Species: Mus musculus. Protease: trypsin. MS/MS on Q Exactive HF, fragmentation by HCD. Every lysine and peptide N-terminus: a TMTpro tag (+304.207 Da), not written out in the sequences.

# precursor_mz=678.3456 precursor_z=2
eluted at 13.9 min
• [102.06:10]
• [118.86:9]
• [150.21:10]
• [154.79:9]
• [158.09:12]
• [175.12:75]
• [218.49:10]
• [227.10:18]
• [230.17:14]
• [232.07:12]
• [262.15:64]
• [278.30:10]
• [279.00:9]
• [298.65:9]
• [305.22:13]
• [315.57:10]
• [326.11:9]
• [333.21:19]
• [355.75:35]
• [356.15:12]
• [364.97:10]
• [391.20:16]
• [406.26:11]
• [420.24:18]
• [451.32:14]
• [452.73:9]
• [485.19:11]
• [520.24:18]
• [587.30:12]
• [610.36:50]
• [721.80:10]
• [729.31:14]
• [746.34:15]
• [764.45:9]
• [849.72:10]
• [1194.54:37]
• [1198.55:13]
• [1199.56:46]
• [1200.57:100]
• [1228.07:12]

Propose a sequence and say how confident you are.
TGFPEEESR
ID confidence: firm, 99%

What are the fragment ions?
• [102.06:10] Imm-E
• [118.86:9] ?
• [150.21:10] ?
• [154.79:9] ?
• [158.09:12] y1-17
• [175.12:75] y1
• [218.49:10] ?
• [227.10:18] ?
• [230.17:14] ?
• [232.07:12] ?
• [262.15:64] y2
• [278.30:10] ?
• [279.00:9] ?
• [298.65:9] ?
• [305.22:13] whole tag
• [315.57:10] ?
• [326.11:9] ?
• [333.21:19] ?
• [355.75:35] ?
• [356.15:12] int(PEE)
• [364.97:10] ?
• [391.20:16] y3
• [406.26:11] b1
• [420.24:18] ?
• [451.32:14] ?
• [452.73:9] ?
• [485.19:11] int(PEEE)
• [520.24:18] y4
• [587.30:12] ?
• [610.36:50] b3
• [721.80:10] ?
• [729.31:14] y6-17
• [746.34:15] y6
• [764.45:9] ?
• [849.72:10] ?
• [1194.54:37] ?
• [1198.55:13] ?
• [1199.56:46] ?
• [1200.57:100] ?
• [1228.07:12] ?

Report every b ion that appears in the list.
b1 and b3.